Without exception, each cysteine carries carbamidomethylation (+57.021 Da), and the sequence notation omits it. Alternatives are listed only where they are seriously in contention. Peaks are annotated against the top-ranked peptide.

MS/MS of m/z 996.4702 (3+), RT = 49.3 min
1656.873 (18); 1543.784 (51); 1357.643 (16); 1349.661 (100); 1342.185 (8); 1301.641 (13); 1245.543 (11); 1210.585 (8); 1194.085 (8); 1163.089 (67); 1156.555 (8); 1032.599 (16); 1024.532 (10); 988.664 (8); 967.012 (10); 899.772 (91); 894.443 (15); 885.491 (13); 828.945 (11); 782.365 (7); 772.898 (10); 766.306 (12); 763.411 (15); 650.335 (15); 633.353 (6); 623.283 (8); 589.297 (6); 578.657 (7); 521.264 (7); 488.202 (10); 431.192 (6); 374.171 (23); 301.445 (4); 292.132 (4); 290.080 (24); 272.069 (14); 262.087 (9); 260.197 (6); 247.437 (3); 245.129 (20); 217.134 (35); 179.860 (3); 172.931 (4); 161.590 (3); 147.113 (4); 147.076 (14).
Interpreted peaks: 147.113 is y1 +K | 260.197 is y2 +L | 650.335 is y6 | 763.411 is y7 +I | 1032.599 is y10 +GLV | 1543.784 is y15 | 1656.873 is y16 +I | 828.945 is y16(2+) | 885.491 is y17(2+) +L | 967.012 is y18(2+) +Y | 1024.532 is y19(2+) +D | 1163.089 is y22(2+) +GGY | 1349.661 is y25(2+) +PFE | 290.080 is b2 +EC | 272.069 is b2-H2O | 262.087 is a2 | 217.134 is internal-PF-CO | 245.129 is internal-PF | 374.171 is internal-PFE | 431.192 is internal-PFEG
Assignment: ECPFEGGYDYLIGTSEHGLVISSSELK 90%
Monoisotopic mass: 2986.3906 Da
Precursor mass error: -0.6 ppm
Matched intensity: 61%
Residues the ladder does not order: E1-C2, P3-E5, G6-Y8, G13-H17, G18-V20, S22-E25

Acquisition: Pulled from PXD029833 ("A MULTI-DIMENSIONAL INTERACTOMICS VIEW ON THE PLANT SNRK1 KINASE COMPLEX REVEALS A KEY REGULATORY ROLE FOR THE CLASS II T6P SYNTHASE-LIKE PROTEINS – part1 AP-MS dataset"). The sample was taken from Arabidopsis thaliana. The study maps the protein interaction landscape of the plant SnRK1 kinase complex in Arabidopsis. This part holds affinity purification–mass spectrometry runs of GSrhino-tagged SnRK1 subunits and interactors, expressed in cell cultures or seedlings, with some experiments using DSP cross-linking or digitonin. The proteins were cleaved with trypsin.